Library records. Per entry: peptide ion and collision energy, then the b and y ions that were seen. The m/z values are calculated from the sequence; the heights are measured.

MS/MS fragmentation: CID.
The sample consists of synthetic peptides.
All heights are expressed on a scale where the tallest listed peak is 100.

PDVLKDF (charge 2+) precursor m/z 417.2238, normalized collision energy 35
166.086 / 24 = y1
213.087 / 84 = b2
277.171 / 1 = b5++
281.113 / 28 = y2
311.184 / 1 = y5++
312.155 / 48 = b3
334.684 / 67 = b6++
409.208 / 34 = y3
425.239 / 17 = b4
522.292 / 60 = y4
553.334 / 16 = b5
621.361 / 100 = y5
668.361 / 19 = b6
736.388 / 62 = y6

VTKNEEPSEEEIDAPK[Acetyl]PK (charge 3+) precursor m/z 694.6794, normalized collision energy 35
244.166 / 15 = y2
291.684 / 1 = y5++
329.218 / 1 = b3
405.740 / 3 = y7++
414.271 / 4 = y3
443.261 / 9 = b4
470.261 / 2 = y8++
507.741 / 4 = b9++
511.324 / 100 = y4
534.782 / 2 = y9++
572.304 / 28 = b5
582.361 / 60 = y5
599.304 / 2 = y10++
636.783 / 34 = b11++
642.820 / 2 = y11++
701.346 / 19 = b6
750.839 / 48 = b13++
755.867 / 6 = y13++
786.357 / 79 = b14++
798.399 / 1 = b7
810.472 / 35 = y7
834.884 / 2 = b15++
877.410 / 3 = y15++
885.431 / 4 = b8
919.936 / 49 = b16++
939.515 / 13 = y8
941.457 / 11 = y16++
968.463 / 2 = b17++
991.981 / 3 = y17++
1014.474 / 8 = b9
1068.557 / 6 = y9
1143.516 / 4 = b10
1197.600 / 2 = y10
1272.559 / 6 = b11

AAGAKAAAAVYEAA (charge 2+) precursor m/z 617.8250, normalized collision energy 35
290.135 / 2 = y3
342.195 / 1 = b9++
391.730 / 4 = b10++
399.235 / 2 = b5
453.198 / 20 = y4
470.272 / 4 = b6
473.261 / 10 = b11++
537.783 / 69 = b12++
541.309 / 7 = b7
546.788 / 2 = y12++
552.266 / 5 = y5
573.301 / 100 = b13++
582.306 / 2 = y13++
683.383 / 10 = b9
694.341 / 3 = y7
782.452 / 49 = b10
945.515 / 9 = b11
1074.558 / 7 = b12